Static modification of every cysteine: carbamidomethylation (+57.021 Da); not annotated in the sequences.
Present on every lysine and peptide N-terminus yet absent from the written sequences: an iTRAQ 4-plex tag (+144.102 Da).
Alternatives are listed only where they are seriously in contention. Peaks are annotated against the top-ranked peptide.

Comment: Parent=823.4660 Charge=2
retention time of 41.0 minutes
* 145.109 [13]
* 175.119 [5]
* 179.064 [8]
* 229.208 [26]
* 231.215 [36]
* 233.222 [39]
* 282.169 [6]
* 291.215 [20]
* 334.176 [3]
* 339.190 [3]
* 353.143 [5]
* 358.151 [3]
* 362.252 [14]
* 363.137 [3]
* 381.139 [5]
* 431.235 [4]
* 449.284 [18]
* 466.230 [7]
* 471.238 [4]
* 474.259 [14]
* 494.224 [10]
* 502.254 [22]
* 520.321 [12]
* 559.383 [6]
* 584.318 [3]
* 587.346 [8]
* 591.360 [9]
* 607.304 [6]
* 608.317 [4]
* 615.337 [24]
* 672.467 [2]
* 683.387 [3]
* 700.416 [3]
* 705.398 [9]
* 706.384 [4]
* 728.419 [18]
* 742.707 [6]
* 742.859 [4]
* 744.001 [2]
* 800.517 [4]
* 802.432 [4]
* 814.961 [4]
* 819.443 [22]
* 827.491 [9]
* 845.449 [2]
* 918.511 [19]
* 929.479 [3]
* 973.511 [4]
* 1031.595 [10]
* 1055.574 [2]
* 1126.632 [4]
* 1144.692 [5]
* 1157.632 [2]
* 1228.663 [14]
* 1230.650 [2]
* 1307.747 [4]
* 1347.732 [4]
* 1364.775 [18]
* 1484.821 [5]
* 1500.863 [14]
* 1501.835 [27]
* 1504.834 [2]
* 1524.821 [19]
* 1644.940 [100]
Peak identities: 615.337 b4, 502.254 b3, 819.443 y7, 291.215 y1, 918.511 y8, 449.284 y3, 1364.775 y12, 728.419 b5, 362.252 y2, 474.259 a3, 145.109 tag ion, 520.321 y4, 1031.595 y9, 827.491 b6, 705.398 y6, 591.360 y5, 587.346 a4, 282.169 b1, 1144.692 y10, 1347.732 y12-NH3, 1307.747 y11, 814.961 precursor-NH3^2+, 339.190 b2, 334.176 int(GYL), 1055.574 b8
Peptide: HGYLLVNNAASAK - secure
Elemental formula: C68[13C]6H120N20[15N]2O20
Protein's organism: Neisseria gonorrhoeae
Order taken from the database: none
Likely interfering peptide: KAAIQTALEGQAR [z=2] - 175.119 y1, 431.235 y4, 559.383 b3, 672.467 b4, 845.449 y8, 973.511 y9, 1157.632 y11, 1228.663 y12

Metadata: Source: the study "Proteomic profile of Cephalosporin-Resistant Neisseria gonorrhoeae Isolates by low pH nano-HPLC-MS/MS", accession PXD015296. Sample: Neisseria gonorrhoeae. Conditions of this sample: material: cells; medium: GC agar; time: 20 h growth; extract: whole-cell lysate, tryptic peptides; itraq channels: reference strain ATCC 49226 (114) and three cephalosporin-resistant clinical isolates (115, 116, 117). Cleavage enzyme: trypsin. Mass spectrometer used: Q Exactive.